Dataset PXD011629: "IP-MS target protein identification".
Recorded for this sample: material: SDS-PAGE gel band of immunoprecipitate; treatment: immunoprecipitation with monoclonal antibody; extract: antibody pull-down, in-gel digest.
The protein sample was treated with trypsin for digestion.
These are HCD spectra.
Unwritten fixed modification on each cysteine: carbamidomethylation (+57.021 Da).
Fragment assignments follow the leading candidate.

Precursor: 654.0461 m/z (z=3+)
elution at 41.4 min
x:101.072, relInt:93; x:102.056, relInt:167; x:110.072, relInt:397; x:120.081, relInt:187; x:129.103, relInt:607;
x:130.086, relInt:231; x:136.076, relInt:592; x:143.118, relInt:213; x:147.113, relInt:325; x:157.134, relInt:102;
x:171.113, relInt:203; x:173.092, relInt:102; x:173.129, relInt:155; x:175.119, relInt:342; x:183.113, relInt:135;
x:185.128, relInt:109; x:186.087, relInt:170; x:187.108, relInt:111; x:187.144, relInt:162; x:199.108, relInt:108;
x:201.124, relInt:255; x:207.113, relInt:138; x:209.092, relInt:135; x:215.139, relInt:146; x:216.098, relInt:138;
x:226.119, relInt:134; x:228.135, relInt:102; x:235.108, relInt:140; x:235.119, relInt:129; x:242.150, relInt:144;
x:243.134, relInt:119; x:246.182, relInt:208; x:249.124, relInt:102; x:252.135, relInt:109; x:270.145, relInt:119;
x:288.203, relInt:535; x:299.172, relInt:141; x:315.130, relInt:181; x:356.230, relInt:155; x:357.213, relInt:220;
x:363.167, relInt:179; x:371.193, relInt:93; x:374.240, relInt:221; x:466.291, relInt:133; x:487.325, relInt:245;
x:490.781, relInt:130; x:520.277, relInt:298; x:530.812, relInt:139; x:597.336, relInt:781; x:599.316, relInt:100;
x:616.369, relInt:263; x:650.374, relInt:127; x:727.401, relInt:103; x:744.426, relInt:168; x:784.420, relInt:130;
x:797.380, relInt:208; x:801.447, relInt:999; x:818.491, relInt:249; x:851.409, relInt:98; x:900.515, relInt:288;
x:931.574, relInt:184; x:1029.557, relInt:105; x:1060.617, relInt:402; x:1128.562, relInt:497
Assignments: 147.113 -> y1, 246.182 -> y2, 374.240 -> y3, 487.325 -> y4, 616.369 -> y5, 744.426 -> y6, 801.447 -> y7, 900.515 -> y8, 1029.557 -> y9, 818.491 -> b8, 931.574 -> b9, 466.291 -> b9^2, 1060.617 -> b10, 530.812 -> b10^2, 129.103 -> y1-H2O, 130.086 -> y1-NH3, 356.230 -> y3-H2O, 357.213 -> y3-NH3, 727.401 -> y6-NH3, 784.420 -> y7-NH3, 242.150 -> internal ALG, 252.135 -> internal PTA-H2O, 270.145 -> internal PTA, 315.130 -> internal GQE, 371.193 -> internal QEI, 101.072 -> Q immonium, 102.056 -> E immonium, 110.072 -> H immonium
Best candidate: IKHPTALGLEVGQEIQVK [almost certain]
Formula: C88H150N24O26 | Monoisotopic mass: 1959.1153 Da | Error: +0.6 ppm | Bond coverage: 10 of 17 | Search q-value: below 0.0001 | Taxon: Homo sapiens | Stretches of unproven order: I1-G8